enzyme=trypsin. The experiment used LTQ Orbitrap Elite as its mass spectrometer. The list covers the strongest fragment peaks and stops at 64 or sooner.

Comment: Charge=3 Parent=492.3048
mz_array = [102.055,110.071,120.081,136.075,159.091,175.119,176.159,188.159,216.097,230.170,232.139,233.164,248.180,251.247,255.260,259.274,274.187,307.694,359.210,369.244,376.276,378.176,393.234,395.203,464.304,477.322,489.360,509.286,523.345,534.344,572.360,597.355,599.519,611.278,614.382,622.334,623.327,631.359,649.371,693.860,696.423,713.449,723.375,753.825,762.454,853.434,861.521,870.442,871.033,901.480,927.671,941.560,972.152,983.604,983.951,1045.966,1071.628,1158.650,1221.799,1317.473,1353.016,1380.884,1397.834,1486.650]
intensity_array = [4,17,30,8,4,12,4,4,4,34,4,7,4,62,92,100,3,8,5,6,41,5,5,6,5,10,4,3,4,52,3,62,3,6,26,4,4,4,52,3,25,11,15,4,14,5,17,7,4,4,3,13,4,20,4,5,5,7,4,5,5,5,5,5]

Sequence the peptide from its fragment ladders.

For the precursor at m/z 492.3048 in charge state 3+, the neutral mass is 1473.893 Da.

y series, read from the C-terminus, starting from water plus a proton (19.018):
y1 376.276: +357.258 = K(+229.16)
y2 477.322: +101.046 = T
y3 534.344: +57.022 = G
y4 649.371: +115.027 = D
y5 762.454: +113.083 = L/I
y6 861.521: +99.067 = V
Gap from the last y ion to MH+: 613.38 = residues left unassigned

b ions read from the N-terminal end; the starting point is a proton (1.007):
b? 614.382: +613.375 = residues left unassigned
b? 713.449: +99.067 = V
b? 941.560: +228.111 = a gap, perhaps D + L/I, or E + V, or M + P
Beyond the last b ion, up to the whole peptide (MH+, less water): 515.33 = residues left unassigned

The steps fix [gap 613.375]VLDGTK[TMT6plex], where a mass stands for residues that they leave open. I and L are not distinguished.

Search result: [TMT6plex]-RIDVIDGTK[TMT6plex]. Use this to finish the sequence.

- [TMT6plex]-RID: calculated 613.375, observed 613.375
Peptide mass: 1473.892 Da (calculated).

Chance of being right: 0.99
Labelled peaks:
* 597.36 = b3-NH3
* 534.34 = y3
* 649.37 = y4
* 376.28 = y1
* 230.17 = cleaved tag
* 614.38 = b3
* 696.42 = b4-NH3
* 861.52 = y6
* 762.45 = y5
* 941.56 = b6
* 713.45 = b4
* 477.32 = y2
* 307.69 = b3^2+
* 1071.63 = y8-H2O
* 631.36 = y4-H2O